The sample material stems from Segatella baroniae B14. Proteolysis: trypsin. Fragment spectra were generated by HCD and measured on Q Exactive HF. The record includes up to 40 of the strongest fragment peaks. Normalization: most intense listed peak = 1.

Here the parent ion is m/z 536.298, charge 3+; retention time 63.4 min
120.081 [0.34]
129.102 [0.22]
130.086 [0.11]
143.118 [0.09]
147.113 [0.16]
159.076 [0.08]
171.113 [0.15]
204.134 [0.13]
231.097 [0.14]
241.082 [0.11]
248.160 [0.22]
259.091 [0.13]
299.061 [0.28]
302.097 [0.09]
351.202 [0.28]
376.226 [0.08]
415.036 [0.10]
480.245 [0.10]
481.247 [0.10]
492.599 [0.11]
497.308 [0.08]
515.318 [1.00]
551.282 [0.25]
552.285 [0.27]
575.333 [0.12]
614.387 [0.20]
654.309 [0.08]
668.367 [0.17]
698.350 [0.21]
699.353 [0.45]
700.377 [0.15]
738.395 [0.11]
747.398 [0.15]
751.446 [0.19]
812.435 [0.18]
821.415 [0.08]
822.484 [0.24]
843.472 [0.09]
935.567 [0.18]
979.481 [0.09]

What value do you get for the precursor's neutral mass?
Applying (m/z − 1.00728) × 3 yields 1605.872 Da.

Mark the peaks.
147.113 [y_1 +K], 248.160 [y_2 +T], 515.318 [y_5 +PGI], 614.387 [y_6 +V], 751.446 [y_7 +H], 376.226 [y_7^2+], 822.484 [y_8 +A], 935.567 [y_9 +L], 575.333 [y_11^2+ +DV], 668.367 [y_13^2+ +GE], 747.398 [y_15^2+ +GT], 171.113 [b_2 +LG], 129.102 [y_1-H2O], 130.086 [y_1-NH3], 497.308 [y_5-H2O], 738.395 [y_15-H2O^2+], 654.309 [b_7-H2O], 143.118 [a_2], 159.076 [internal GT], 302.097 [internal GED]

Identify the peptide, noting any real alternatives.
1. LGTGEDVLAHVPGITK (confidence 99%)
Likely also present: EEIFAEFGK, charge 2, m/z 535.26; its peaks: 204.134 [y_2], 259.091 [b_2], 351.202 [y_3], 480.245 [y_4], 551.282 [y_5], 698.350 [y_6]